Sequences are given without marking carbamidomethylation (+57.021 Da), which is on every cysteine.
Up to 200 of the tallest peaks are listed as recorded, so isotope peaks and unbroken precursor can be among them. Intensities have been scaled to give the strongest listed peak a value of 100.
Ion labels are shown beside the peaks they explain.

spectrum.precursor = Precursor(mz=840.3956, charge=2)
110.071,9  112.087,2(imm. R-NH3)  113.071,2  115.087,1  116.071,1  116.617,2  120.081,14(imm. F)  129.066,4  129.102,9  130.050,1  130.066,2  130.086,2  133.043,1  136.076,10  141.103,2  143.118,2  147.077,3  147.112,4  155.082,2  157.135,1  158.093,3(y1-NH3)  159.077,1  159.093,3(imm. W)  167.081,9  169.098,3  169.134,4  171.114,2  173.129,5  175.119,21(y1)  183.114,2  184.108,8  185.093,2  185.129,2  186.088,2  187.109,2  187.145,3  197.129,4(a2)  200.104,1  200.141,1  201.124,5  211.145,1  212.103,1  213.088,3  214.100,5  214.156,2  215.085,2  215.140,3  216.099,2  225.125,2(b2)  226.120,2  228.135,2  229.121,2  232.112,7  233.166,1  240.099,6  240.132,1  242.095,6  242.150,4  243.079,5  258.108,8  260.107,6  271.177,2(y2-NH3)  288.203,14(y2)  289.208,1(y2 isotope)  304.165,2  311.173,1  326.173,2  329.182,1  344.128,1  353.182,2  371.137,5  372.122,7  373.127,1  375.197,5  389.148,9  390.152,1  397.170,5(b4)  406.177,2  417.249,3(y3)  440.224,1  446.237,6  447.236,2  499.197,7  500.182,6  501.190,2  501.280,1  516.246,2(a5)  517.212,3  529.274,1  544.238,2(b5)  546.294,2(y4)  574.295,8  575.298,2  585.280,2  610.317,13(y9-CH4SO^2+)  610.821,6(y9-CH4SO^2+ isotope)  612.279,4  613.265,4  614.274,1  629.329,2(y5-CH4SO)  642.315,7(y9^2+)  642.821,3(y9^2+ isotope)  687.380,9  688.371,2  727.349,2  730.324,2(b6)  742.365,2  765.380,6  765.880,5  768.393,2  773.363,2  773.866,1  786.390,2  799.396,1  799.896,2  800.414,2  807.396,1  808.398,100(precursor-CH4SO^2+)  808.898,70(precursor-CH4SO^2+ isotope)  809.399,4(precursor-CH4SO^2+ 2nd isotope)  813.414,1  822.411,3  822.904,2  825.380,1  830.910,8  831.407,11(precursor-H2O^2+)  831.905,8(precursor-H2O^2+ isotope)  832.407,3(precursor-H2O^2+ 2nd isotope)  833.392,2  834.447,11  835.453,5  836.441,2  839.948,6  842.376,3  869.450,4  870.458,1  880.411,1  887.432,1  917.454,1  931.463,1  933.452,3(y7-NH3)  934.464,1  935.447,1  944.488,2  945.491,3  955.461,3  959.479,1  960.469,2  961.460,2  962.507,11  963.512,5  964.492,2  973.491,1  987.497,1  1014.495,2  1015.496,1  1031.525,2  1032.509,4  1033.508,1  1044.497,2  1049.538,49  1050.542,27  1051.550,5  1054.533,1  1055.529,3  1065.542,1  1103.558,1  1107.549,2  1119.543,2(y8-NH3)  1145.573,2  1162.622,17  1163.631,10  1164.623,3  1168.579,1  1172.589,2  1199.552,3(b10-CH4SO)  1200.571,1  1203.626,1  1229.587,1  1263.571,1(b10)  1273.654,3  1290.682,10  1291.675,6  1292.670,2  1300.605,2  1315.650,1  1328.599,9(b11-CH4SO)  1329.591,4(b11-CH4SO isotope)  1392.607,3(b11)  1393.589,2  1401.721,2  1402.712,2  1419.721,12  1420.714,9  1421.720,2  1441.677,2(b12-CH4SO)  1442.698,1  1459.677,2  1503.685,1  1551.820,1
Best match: [-17.0265]-QLGDFWTRM[+15.9949]EELR (strong, 90%)
Mods: cyclisation to pyroglutamate on the N-terminus and oxidation on M9; Formula: C74H110N20O23S; Calculated monoisotopic mass: 1678.7773 Da; Intensity explained: 36%; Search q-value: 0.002; Protein match: Laminin subunit beta-3 (LAMB3, Q13751); Protein positions: 1035-1047; Precursor neutral mass: 1678.777 Da; Order taken from the database: Q1-L2, G3-D4, T7-M9

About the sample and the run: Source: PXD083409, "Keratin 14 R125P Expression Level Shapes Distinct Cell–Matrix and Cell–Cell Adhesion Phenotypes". Sample species: Homo sapiens. Conditions of this sample: material: integrin adhesion complexes from keratinocytes; time: 72 h culture; extract: DTBP-crosslinked integrin adhesion complex isolation, in-gel trypsin digestion. Cleaved with trypsin. MS/MS acquired on Q Exactive HF.